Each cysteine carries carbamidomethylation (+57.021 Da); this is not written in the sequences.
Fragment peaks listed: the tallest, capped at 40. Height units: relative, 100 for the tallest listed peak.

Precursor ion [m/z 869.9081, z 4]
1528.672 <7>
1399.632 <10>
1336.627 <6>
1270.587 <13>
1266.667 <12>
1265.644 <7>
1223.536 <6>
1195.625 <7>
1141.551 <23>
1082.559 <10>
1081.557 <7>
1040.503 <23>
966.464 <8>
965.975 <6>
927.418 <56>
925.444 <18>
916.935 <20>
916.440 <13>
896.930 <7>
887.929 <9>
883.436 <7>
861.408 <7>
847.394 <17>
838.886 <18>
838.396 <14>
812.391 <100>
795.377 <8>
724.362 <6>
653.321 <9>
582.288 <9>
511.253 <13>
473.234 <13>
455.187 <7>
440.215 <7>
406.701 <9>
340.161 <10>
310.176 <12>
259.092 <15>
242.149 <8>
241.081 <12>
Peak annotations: 310.176 is y2 +YK, 473.234 is y3 +Y, 812.391 is y6 +PNQ, 406.701 is y6 2+, 927.418 is y7 +D, 1040.503 is y8 +L, 1141.551 is y9 +T, 1270.587 is y10 +E, 1399.632 is y11 +E, 1528.672 is y12 +E, 242.149 is b2 +QL, 847.394 is b18 2+, 896.930 is b19 2+ +V, 925.444 is b20 2+ +G, 440.215 is b4-NH3, 511.253 is b5-NH3, 582.288 is b6-NH3, 653.321 is b7-NH3, 724.362 is b8-NH3, 838.396 is b18-H2O 2+, 838.886 is b18-NH3 2+, 887.929 is b19-H2O 2+, 916.440 is b20-H2O 2+, 916.935 is b20-NH3 2+, 965.975 is b21-H2O 2+, 966.464 is b21-NH3 2+, 241.081 is internal EE-H2O, 259.092 is internal EE, 340.161 is internal PNQ, 455.187 is internal DPNQ
Sequence: QLSQAAAAAATNHTADNGVGVEEETLDPNQYYK
Reliability: 90%
Modified residues: none
Calculated monoisotopic mass: 3475.6128 Da
Precursor mass error: -2.7 ppm
Cleavages seen: 13 of 32
From protein: Lysine--tRNA ligase (KARS1, P37879)
Order not shown by the fragments: Q1-L2, S3-G18, P28-Q30, Y32-K33

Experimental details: The sample was obtained from Cricetulus griseus. Experimental condition: strain: CHO-K1 (monoclonal antibody producing); material: cells; medium: SFM-II; treatment: temperature shift to 31 °C. Digestion protease: trypsin. Fragmentation: HCD; instrument: Orbitrap Eclipse.